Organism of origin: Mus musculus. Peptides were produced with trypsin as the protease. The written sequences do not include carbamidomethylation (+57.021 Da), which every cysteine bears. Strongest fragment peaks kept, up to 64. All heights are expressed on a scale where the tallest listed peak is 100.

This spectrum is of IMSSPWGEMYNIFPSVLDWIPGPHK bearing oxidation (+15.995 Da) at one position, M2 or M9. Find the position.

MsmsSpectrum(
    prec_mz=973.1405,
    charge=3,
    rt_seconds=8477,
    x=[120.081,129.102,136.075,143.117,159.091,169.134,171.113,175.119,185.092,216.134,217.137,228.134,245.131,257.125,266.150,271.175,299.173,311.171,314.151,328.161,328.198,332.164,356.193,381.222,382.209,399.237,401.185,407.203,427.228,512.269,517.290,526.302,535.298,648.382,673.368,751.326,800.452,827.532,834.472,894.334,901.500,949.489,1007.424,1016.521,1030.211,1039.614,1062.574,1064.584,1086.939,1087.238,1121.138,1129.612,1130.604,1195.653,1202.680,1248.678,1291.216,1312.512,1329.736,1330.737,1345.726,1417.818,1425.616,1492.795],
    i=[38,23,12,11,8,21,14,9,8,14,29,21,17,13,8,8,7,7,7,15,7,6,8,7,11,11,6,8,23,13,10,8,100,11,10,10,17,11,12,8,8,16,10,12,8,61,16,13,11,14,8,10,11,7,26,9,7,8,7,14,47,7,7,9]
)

Agreement with b(2) at 245.131 and b(3) at 332.164 is found for M9 but not for M2. It sits on M9: IMSSPWGEM(ox)YNIFPSVLDWIPGPHK.

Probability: 99%
Fragment ions: 120.08 Imm-F; 129.10 y(1)-H2O; 136.08 Imm-Y; 159.09 Imm-W; 185.09 internal SP; 217.14 a(2); 228.13 internal NI; 245.13 b(2); 314.15 b(3)-H2O; 332.16 b(3); 381.22 y(3); 401.19 b(4)-H2O; 512.27 internal PSVLD; 535.30 y(5); 648.38 y(6); 673.37 y(12)^2; 949.49 y(8); 1062.57 y(9); 1248.68 y(11); 1345.73 y(12); 1425.62 b(12); 1492.80 y(13)
Likely also present: FMCAQLPNPVLDSISIIDTPGILSGEK, 3+, precursor 972.50. Ions: 751.33 b(6); 800.45 y(8); 901.50 y(9); 1016.52 y(10); 1129.61 y(11)